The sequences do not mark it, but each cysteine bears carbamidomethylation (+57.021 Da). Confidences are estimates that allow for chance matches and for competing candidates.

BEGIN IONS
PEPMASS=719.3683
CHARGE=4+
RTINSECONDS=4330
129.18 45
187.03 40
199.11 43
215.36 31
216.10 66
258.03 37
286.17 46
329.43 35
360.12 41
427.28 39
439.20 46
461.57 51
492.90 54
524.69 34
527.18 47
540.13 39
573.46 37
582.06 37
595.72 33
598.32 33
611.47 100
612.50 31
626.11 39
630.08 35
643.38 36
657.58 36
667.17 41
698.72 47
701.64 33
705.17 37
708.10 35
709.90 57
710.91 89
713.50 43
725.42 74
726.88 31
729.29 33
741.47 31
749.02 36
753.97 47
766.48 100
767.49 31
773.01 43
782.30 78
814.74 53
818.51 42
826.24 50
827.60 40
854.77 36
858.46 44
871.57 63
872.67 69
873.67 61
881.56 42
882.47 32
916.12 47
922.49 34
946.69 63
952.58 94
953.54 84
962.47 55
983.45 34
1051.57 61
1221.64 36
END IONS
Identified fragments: 766.48 -> y6, 952.58 -> y8 +GE, 1051.57 -> y9 +V, 1221.64 -> y11 +GL, 725.42 -> y13++ +DL, 782.30 -> y14++ +I, 881.56 -> y16++ +QA, 215.36 -> b2 +TI, 871.57 -> b8, 492.90 -> b9++ +I, 713.50 -> b13++, 827.60 -> b15++ +DL, 962.47 -> b18++ +GLV, 767.49 -> y6 isotope
Proposed sequence: TIKDPDSNIEQAIDLGLVGEPEHVER
How sure: very likely, 90%
Elemental formula: C123H200N34O45; Theoretical neutral mass: 2873.4407 Da; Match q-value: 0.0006; Residues whose order the peaks leave open: T1-I2, K3-N8, Q11-A12, D14-L15, G16-L17, G19-E20, P21-R26

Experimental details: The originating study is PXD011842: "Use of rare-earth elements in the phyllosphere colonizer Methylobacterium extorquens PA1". Sample source (organism): Methylorubrum extorquens PA1. Recorded for this sample: strain: PA1; material: bacterial cells; setting: in planta (Arabidopsis thaliana phyllosphere). Proteolytic enzyme: trypsin. Fragment spectra were generated by HCD and measured on Orbitrap Fusion. Low-resolution MS/MS; allow 0.5 m/z on fragment masses.